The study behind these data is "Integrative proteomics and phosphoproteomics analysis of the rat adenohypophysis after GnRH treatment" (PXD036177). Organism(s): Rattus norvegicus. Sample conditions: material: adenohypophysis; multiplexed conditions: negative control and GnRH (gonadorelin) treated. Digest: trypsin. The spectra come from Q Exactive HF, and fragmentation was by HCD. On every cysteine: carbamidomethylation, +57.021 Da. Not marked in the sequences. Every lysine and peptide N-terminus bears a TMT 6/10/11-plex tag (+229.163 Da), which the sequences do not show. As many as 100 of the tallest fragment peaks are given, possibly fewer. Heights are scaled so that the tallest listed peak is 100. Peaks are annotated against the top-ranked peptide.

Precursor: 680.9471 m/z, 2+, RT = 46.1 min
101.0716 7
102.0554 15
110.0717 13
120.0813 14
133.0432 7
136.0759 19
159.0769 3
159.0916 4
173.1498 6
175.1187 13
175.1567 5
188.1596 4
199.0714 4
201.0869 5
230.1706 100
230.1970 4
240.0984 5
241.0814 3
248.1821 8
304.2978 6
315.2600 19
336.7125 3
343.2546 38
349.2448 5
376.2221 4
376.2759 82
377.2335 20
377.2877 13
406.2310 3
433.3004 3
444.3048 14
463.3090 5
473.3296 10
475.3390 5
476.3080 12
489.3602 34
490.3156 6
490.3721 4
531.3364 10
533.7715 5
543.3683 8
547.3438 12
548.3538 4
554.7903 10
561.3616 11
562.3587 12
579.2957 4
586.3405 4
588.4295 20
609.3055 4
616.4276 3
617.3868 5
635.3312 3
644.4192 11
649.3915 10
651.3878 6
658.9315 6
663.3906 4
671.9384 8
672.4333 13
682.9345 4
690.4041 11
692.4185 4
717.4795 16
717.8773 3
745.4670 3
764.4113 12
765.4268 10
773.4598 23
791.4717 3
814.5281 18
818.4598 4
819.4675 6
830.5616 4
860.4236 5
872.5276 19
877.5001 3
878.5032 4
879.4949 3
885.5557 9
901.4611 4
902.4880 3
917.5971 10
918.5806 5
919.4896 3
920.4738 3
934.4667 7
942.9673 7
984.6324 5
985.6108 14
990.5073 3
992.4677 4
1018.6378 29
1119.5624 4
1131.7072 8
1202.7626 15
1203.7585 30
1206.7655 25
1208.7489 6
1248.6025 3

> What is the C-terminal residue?
Lysine (K)

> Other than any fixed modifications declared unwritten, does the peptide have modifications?
Nope.

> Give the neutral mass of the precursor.
Neutral mass = 2 × (m/z − 1.00728) = 1359.880 Da.

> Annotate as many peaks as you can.
376.28 (y1 +K), 489.36 (y2 +I), 588.43 (y3 +V), 717.48 (y4 +E), 830.56 (y5 +L), 917.60 (y6 +S), 1018.64 (y7 +T), 343.25 (b1 +I), 444.30 (b2 +T), 531.34 (b3 +S), 644.42 (b4 +L), 773.46 (b5 +E), 872.53 (b6 +V), 985.61 (b7 +I), 315.26 (a1), 616.43 (a4), 745.47 (a5), 671.94 (parent-H2O^2+), 672.43 (parent-NH3^2+), 102.06 (imm. E), 230.17 (whole tag)

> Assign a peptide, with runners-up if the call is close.
ITSLEVIK
Chance of being right: 0.99

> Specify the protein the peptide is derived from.
Platelet factor 4 (Pf4, P06765), residues 59 to 66; number of other genes with the same peptide: 1.

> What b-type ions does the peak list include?
b1, b2, b3, b4, b5, b6 and b7.